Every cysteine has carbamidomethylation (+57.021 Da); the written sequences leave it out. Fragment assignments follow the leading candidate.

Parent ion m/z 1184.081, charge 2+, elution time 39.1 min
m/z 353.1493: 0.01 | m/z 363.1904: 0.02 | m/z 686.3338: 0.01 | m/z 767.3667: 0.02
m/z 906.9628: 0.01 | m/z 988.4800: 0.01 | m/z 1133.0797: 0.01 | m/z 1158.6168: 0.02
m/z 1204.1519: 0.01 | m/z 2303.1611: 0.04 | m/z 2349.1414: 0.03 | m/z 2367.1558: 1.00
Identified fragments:
363.1904	y3
767.3667	y6
2367.1558	prec
Candidates, best first:
1. VGWVDGAYVLNPTLDEM(+15.99)KESK | 0.60
Observed mass: 2366.147 Da

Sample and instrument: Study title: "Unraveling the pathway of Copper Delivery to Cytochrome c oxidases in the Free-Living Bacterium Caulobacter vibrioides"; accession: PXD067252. The sample derives from Caulobacter vibrioides NA1000. Sample conditions: strain: NA1000; material: whole cells. Digestion of the proteins employed trypsin. Data were collected on timsTOF Pro.